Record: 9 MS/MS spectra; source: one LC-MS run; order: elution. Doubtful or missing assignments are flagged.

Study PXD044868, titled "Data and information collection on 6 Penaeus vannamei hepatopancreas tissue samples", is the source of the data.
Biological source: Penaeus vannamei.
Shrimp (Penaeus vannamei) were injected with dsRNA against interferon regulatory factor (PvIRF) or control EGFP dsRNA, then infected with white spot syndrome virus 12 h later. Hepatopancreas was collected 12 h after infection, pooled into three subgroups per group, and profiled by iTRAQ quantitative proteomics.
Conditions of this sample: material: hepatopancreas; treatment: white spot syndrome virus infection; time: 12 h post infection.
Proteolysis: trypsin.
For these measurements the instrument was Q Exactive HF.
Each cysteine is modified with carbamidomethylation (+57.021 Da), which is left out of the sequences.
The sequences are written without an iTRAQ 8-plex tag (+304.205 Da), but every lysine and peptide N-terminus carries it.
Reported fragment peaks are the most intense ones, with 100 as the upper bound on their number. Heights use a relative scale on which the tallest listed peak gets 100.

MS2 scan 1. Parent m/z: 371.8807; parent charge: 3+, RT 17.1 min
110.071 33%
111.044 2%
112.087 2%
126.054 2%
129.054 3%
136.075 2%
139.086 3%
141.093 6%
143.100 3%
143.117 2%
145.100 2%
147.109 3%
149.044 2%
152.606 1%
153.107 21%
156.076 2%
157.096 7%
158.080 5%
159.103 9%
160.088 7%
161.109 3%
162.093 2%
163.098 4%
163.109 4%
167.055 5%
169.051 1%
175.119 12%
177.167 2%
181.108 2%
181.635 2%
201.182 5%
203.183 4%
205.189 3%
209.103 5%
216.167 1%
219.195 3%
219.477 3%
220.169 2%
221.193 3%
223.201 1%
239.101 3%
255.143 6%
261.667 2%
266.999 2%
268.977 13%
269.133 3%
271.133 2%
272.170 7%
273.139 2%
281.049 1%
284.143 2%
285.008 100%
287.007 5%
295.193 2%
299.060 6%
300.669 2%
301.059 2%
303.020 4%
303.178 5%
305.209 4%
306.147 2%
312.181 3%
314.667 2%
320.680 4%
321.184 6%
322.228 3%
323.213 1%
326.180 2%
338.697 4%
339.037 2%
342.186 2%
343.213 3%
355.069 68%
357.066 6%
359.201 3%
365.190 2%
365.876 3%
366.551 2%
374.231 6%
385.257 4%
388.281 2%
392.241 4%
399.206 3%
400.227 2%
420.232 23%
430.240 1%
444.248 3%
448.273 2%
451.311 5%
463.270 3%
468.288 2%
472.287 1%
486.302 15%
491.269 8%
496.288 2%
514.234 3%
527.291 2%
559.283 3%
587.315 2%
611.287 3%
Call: DAHTLPR
How sure: 98%
Monoisotopic mass: 1112.6245 Da
Error: -3.8 ppm
Explained intensity: 24%
Termini: one end was not made by the enzyme
Assignments: 175.119 is y(1), 272.170 is y(2), 385.257 is y(3), 486.302 is y(4), 312.181 is y(5)^2+, 420.232 is b(1), 491.269 is b(2), 314.667 is b(3)^2+, 365.190 is b(4)^2+, 255.143 is y(2)-NH3, 468.288 is y(4)-H2O, 303.178 is y(5)-H2O^2+, 338.697 is y(6)-H2O^2+, 392.241 is a(1), 463.270 is a(2), 365.876 is precursor-H2O^3+, 110.071 is H immonium, 112.087 is R-NH3 immonium, 305.209 is intact tag

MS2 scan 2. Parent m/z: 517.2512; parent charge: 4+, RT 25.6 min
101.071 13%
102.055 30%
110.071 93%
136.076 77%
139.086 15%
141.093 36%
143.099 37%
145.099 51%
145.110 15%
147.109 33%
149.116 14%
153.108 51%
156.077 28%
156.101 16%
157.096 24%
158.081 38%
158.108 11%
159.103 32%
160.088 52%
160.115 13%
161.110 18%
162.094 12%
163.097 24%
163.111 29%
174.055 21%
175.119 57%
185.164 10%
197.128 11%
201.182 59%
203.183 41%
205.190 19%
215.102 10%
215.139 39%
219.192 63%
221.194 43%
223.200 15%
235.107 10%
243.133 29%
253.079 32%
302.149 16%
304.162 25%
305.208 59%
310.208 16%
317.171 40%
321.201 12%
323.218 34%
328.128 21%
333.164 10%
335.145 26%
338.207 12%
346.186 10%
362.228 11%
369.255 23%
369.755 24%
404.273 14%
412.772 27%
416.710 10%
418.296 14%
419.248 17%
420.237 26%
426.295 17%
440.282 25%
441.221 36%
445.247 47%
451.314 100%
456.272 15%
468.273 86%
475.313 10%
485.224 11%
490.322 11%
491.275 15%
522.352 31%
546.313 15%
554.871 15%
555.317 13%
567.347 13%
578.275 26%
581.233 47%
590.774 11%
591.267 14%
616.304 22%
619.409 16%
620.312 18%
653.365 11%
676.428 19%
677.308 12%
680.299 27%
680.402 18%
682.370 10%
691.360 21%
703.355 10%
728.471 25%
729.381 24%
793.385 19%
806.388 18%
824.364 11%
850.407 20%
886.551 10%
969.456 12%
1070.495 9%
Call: YVN(+0.98)GEQTYDLHHER
How sure: 90%
Monoisotopic mass: 2064.9808 Da
Error: -2.5 ppm
Explained intensity: 23%
Assignments: 175.119 is y(1), 304.162 is y(2), 441.221 is y(3), 578.275 is y(4), 691.360 is y(5), 346.186 is y(5)^2+, 806.388 is y(6), 969.456 is y(7), 485.224 is y(7)^2+, 1070.495 is y(8), 468.273 is b(1), 567.347 is b(2), 682.370 is b(3), 590.774 is y(9)-H2O^2+, 591.267 is y(9)-NH3^2+, 440.282 is a(1), 101.071 is Q immonium, 102.055 is E immonium, 110.071 is H immonium, 136.076 is Y immonium

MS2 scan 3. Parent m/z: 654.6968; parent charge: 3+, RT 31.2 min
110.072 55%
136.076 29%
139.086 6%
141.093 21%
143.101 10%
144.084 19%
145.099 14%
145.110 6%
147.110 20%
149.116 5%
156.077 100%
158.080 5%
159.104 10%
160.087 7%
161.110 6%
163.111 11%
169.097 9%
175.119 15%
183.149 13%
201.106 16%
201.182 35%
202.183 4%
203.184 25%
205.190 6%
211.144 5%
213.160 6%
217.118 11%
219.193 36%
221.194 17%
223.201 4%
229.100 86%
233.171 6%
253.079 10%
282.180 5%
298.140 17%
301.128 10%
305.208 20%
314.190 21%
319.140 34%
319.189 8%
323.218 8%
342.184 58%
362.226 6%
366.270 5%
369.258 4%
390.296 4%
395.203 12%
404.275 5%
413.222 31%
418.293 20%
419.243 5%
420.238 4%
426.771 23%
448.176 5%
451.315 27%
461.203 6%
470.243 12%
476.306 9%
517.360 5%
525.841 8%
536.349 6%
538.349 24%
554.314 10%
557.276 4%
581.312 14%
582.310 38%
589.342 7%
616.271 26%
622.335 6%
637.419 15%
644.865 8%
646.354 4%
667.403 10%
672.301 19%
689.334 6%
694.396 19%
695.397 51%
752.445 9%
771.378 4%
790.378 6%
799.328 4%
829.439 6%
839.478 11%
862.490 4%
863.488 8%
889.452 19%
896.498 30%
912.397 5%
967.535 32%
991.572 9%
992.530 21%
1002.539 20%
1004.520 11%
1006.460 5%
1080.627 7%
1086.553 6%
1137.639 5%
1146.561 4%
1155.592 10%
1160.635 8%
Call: KDVVLSSDDYGR
How sure: 40%
Assignments: 175.119 is y(1), 395.203 is y(3), 799.328 is y(7), 912.397 is y(8), 369.258 is b(1)^2+, 426.771 is b(2)^2+, 476.306 is b(3)^2+, 525.841 is b(4)^2+, 136.076 is Y immonium

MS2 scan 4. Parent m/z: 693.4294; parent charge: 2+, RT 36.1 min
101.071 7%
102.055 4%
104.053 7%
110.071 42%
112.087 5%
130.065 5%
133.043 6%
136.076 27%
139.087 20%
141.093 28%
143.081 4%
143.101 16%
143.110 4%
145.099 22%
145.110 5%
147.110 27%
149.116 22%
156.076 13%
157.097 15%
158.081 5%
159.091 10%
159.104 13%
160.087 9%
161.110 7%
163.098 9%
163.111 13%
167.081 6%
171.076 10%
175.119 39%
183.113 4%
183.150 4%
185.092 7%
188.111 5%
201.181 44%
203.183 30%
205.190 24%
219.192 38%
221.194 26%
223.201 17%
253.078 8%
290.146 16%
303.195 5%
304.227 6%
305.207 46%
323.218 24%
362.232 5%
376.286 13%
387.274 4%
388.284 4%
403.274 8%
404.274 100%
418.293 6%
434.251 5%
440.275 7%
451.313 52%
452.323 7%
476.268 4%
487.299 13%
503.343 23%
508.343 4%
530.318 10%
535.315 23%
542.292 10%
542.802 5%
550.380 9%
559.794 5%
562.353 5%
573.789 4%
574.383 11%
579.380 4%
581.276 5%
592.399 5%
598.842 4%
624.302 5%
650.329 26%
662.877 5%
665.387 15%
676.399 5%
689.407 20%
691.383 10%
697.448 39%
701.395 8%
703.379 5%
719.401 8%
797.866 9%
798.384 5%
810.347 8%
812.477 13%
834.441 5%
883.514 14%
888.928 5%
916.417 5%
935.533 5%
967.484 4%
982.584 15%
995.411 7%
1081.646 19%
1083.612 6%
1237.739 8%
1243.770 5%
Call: VVAN(+0.98)FVK
How sure: 99%
Monoisotopic mass: 1384.8540 Da
Error: -7.0 ppm
Explained intensity: 23%
Assignments: 451.313 is y(1), 550.380 is y(2), 697.448 is y(3), 812.477 is y(4), 883.514 is y(5), 982.584 is y(6), 404.274 is b(1), 503.343 is b(2), 574.383 is b(3), 689.407 is b(4), 935.533 is b(6), 376.286 is a(1)

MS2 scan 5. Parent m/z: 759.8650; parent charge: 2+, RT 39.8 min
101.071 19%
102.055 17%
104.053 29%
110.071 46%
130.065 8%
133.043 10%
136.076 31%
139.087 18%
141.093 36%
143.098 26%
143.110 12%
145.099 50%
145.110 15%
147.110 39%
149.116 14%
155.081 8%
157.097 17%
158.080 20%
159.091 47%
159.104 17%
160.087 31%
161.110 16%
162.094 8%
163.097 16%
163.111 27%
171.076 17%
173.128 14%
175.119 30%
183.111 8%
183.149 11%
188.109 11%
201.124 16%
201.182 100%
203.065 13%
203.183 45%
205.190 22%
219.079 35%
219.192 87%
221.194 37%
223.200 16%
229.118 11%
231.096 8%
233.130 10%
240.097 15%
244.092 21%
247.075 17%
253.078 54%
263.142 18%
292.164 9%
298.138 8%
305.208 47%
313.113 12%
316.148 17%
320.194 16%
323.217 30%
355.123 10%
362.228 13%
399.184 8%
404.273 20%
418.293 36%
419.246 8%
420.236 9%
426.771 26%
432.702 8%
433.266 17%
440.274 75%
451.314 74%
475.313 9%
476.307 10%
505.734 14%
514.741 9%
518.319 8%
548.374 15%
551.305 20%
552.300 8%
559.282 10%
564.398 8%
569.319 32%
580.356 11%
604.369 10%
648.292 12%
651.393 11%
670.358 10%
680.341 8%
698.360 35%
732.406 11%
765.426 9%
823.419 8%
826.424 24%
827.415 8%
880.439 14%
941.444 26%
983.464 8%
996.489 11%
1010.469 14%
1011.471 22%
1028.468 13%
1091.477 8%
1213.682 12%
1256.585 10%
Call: YTEQDSIDML
How sure: 75%
Assignments: 263.142 is y(2), 569.319 is b(2), 698.360 is b(3), 826.424 is b(4), 941.444 is b(5), 1028.468 is b(6), 1256.585 is b(8), 551.305 is b(2)-H2O, 1010.469 is b(6)-H2O, 440.274 is a(1), 101.071 is Q immonium, 102.055 is E immonium, 104.053 is M immonium, 136.076 is Y immonium, 305.208 is intact tag

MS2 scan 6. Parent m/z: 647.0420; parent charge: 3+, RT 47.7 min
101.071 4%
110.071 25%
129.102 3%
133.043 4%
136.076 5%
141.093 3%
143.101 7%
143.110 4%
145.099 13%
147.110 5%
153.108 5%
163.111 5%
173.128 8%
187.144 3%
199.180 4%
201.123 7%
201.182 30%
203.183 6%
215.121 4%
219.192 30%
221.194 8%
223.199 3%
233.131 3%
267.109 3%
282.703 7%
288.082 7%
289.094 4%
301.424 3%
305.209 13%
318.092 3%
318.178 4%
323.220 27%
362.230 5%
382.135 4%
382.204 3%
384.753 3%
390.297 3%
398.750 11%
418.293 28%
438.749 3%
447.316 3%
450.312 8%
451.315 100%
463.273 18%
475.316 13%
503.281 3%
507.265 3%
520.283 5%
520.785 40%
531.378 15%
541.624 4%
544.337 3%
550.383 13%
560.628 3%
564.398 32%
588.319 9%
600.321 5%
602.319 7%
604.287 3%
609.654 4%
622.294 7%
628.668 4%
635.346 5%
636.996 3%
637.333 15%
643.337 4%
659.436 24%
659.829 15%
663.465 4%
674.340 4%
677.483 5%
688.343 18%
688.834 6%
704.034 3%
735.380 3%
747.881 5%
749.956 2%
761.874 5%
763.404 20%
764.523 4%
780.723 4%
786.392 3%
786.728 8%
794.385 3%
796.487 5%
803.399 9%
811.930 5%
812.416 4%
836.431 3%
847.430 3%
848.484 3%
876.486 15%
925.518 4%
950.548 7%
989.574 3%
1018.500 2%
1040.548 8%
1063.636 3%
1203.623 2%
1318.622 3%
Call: GICQLLN(+0.98)GDLVK
How sure: 95%
Monoisotopic mass: 1938.1070 Da
Error: -1.4 ppm
Explained intensity: 25%
Assignments: 451.315 is y(1), 550.383 is y(2), 663.465 is y(3), 950.548 is y(6), 1063.636 is y(7), 362.230 is b(1), 475.316 is b(2), 635.346 is b(3), 763.404 is b(4), 876.486 is b(5), 989.574 is b(6), 447.316 is a(2), 288.082 is N(+0.98)GD internal, 101.071 is Q immonium, 133.043 is C(cam) immonium, 305.209 is intact tag

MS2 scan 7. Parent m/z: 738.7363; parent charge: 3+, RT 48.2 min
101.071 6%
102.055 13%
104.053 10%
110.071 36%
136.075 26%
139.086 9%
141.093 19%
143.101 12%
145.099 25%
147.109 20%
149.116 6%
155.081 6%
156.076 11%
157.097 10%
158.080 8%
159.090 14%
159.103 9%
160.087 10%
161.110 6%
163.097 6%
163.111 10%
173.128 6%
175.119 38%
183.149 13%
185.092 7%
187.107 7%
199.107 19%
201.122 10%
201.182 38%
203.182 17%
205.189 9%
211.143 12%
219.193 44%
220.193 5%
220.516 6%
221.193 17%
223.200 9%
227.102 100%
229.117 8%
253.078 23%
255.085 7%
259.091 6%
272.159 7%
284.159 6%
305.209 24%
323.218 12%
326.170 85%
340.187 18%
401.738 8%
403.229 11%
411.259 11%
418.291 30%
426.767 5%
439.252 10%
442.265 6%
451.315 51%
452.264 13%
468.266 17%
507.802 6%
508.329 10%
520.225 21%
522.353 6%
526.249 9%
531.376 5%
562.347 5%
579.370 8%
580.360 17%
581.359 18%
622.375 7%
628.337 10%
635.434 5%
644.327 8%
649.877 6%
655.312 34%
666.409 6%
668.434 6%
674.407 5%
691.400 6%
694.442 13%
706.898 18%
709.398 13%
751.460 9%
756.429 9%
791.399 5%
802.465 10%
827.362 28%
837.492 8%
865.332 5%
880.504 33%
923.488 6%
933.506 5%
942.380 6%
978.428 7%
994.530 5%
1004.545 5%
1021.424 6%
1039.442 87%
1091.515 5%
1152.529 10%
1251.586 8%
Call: YLLGEPLEADVEEK with an M+1 precursor
How sure: 90%
Monoisotopic mass: 2212.2088 Da
Explained intensity: 17%
Assignments: 451.315 is y(1), 580.360 is y(2), 709.398 is y(3), 923.488 is y(5), 994.530 is y(6), 468.266 is b(1), 581.359 is b(2), 694.442 is b(3), 751.460 is b(4), 880.504 is b(5), 562.347 is y(2)-H2O, 691.400 is y(3)-H2O, 102.055 is E immonium, 136.075 is Y immonium, 305.209 is intact tag

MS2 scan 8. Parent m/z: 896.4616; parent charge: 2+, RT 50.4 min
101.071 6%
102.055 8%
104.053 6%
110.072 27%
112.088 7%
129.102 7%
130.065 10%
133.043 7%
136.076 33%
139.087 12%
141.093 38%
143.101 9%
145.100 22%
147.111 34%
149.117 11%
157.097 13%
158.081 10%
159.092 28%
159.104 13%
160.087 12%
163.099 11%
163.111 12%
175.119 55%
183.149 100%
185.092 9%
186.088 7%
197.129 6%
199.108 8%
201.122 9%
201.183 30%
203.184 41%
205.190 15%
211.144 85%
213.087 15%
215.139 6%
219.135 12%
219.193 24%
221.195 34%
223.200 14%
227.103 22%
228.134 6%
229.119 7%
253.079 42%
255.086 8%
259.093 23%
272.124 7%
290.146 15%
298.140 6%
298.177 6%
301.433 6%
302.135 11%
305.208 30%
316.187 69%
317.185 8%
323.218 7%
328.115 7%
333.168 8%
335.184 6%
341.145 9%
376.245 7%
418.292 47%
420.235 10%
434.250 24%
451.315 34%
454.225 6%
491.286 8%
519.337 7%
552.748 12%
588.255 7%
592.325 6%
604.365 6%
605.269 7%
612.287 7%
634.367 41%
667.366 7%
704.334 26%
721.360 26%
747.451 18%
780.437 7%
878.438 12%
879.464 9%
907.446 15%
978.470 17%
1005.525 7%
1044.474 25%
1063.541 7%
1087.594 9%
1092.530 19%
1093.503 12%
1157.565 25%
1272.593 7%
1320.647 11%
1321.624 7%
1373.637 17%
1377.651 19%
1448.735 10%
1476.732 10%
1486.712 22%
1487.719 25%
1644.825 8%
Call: ETGEWANLDGVPIS
How sure: 99%
Monoisotopic mass: 1790.8993 Da
Error: +5.2 ppm
Explained intensity: 17%
Termini: one end was not made by the enzyme
Assignments: 219.135 is y(2), 316.187 is y(3), 434.250 is b(1), 592.325 is b(3), 721.360 is b(4), 907.446 is b(5), 978.470 is b(6), 1092.530 is b(7), 1320.647 is b(9), 1377.651 is b(10), 1476.732 is b(11), 201.122 is y(2)-H2O, 298.177 is y(3)-H2O, 1448.735 is a(11), 102.055 is E immonium, 159.092 is W immonium

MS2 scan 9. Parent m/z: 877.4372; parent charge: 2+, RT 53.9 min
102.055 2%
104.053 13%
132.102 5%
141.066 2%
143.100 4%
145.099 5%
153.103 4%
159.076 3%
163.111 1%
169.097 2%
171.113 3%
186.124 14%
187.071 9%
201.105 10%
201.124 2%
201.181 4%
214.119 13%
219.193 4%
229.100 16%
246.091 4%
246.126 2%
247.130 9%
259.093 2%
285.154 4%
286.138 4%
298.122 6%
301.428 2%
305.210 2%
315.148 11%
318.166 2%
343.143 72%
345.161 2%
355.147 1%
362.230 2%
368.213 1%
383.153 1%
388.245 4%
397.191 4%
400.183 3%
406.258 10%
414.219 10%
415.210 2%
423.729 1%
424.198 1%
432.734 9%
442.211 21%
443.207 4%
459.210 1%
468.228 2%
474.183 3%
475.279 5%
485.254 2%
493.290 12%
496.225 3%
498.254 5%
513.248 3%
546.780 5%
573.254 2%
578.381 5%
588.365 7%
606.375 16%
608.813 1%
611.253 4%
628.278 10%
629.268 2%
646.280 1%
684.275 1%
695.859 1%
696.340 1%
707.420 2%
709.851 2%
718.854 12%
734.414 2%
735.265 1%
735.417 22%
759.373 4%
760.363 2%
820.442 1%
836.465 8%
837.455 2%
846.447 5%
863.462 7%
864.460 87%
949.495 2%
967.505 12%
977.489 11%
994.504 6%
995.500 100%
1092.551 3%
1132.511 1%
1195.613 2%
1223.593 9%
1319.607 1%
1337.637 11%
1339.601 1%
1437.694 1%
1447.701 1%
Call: TSIEEMPMNVADL
How sure: 99%
Monoisotopic mass: 1752.8581 Da
Error: +1.0 ppm
Explained intensity: 78%
Termini: one end was not made by the enzyme
Assignments: 132.102 is y(1), 247.130 is y(2), 318.166 is y(3), 759.373 is y(7), 406.258 is b(1), 493.290 is b(2), 606.375 is b(3), 735.417 is b(4), 864.460 is b(5), 995.500 is b(6), 1092.551 is b(7), 1223.593 is b(8), 1337.637 is b(9), 475.279 is b(2)-H2O, 588.365 is b(3)-H2O, 846.447 is b(5)-H2O, 977.489 is b(6)-H2O, 578.381 is a(3), 707.420 is a(4), 836.465 is a(5), 967.505 is a(6), 159.076 is AD-CO internal, 171.113 is VA internal, 186.124 is NV-CO internal, 187.071 is AD internal, 201.105 is MP-CO internal, 201.124 is SI internal, 214.119 is NV internal, 229.100 is MP internal, 246.091 is MN internal, 259.093 is EE internal, 285.154 is NVA internal, 286.138 is VAD internal, 343.143 is PMN internal, 345.161 is MNV internal, 400.183 is NVAD internal, 442.211 is PMNV internal, 459.210 is SIEE internal, 474.183 is MPMN internal, 513.248 is PMNVA internal, 628.278 is PMNVAD internal, 102.055 is E immonium, 104.053 is M immonium, 305.210 is intact tag